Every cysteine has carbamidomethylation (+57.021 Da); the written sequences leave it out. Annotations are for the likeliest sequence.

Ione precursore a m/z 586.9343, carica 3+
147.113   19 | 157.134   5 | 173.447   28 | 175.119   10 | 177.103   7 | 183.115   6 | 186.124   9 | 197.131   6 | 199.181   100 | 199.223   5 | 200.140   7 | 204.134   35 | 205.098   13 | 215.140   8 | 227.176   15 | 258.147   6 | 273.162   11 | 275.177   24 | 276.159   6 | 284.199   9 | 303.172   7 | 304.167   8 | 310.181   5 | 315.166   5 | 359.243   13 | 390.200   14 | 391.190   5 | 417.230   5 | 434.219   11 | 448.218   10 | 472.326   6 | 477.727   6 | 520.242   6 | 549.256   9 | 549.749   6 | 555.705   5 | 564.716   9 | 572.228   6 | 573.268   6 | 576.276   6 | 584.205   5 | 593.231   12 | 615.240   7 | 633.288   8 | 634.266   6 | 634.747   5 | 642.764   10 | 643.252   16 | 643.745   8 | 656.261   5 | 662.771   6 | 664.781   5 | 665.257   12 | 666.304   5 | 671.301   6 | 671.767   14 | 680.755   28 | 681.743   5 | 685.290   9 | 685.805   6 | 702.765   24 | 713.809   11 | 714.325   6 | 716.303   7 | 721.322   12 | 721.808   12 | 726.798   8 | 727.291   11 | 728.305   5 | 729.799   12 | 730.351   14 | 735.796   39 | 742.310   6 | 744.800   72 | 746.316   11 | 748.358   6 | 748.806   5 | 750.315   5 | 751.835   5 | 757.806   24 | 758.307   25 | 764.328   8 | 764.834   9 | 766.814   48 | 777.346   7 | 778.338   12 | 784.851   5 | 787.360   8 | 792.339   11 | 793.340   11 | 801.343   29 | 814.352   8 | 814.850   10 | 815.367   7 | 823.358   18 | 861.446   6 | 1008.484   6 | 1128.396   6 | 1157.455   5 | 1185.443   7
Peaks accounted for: y1 +K = 147.11, y2 +G = 204.13, y4 +GE = 390.20, y7 +GGE = 633.29, y9 +GS = 777.35, y12 +PE[Cation:Ca]S = 1128.40, y12^2+ = 564.72, y13^2+ +T = 615.24, y16^2+ +GFV = 766.81, y17^2+ +I = 823.36, b2 +II = 227.18, b3 +G = 284.20, y2-H2O = 186.12, y3-H2O = 315.17, y12-H2O^2+ = 555.71, y14-NH3^2+ = 656.26, y15-NH3^2+ = 729.80, y16-H2O^2+ = 757.81, y16-NH3^2+ = 758.31, y17-H2O^2+ = 814.35, y17-NH3^2+ = 814.85, a2 = 199.18, internal GFV = 304.17
Assignment: IIGFVTPESGSGGEGEGK and a calcium ion in place of two protons (+37.947 Da), position not fixed by the fragments
Conf.: probable, 90%
Source protein: YARHG domain-containing protein (HMPREF0397_1238, D5RDF3)

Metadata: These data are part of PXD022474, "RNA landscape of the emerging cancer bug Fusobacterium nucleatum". The sample under study is from Fusobacterium nucleatum subsp. nucleatum ATCC 23726. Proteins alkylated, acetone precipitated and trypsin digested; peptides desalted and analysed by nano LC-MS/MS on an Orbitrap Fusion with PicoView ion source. Sample conditions: strain: ATCC 23726. Proteolysis was carried out with trypsin. Run on Orbitrap Fusion, fragmented with HCD.